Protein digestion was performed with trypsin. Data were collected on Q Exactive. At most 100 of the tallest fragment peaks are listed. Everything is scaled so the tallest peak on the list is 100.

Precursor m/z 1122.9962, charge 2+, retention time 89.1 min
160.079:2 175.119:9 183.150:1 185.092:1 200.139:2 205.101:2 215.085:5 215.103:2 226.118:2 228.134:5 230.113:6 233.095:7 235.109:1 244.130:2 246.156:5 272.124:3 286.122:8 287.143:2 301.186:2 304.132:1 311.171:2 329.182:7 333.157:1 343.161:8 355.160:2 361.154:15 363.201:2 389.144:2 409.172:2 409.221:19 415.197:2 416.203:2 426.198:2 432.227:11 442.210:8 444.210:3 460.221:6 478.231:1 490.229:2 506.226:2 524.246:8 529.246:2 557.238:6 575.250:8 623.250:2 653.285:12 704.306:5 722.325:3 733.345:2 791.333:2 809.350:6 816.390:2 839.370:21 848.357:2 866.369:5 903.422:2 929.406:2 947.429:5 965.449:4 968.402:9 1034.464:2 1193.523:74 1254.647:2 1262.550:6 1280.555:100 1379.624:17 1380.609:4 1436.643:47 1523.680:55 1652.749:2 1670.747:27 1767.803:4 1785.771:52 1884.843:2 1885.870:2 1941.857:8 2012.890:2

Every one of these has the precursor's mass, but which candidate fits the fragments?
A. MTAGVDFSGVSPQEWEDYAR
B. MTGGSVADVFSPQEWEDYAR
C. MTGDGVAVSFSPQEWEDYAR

A
The counts of b and y ions that match are 26 for A, 12 for B and 12 for C.

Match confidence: 0.99
Peak annotations: y10 = 1280.555, y9 = 1193.523, y13 = 1523.680, y15 = 1785.771, y12 = 1436.643, y14 = 1670.747, y6 = 839.370, y3 = 409.221, y11 = 1379.624, b4 = 361.154, y5 = 653.285, a5 = 432.227, y1 = 175.119, y7 = 968.402, y4 = 524.246, b3-H2O = 286.122, b6 = 575.250, int AGVD = 343.161, y17 = 1941.857, b5-H2O = 442.210, int TAGV = 329.182, b2 = 233.095, int TAG = 230.113, b5 = 460.221, b8 = 809.350, b6-H2O = 557.238, y10-H2O = 1262.550, y2 = 246.156, int AGV = 228.134, b10-H2O = 947.429, b9 = 866.369, b7-H2O = 704.306, b2-H2O = 215.085, b10 = 965.449, b7 = 722.325, int GVD = 272.124, b8-H2O = 791.333, int PQE = 355.160, y16 = 1884.843, b9-H2O = 848.357, y14-H2O = 1652.749, b11-H2O = 1034.464, y18 = 2012.890, int PQ = 226.118, a2 = 205.101, int VD = 215.103, int SGV = 244.130, a4 = 333.157, int SP = 185.092, b3 = 304.132, int FS = 235.109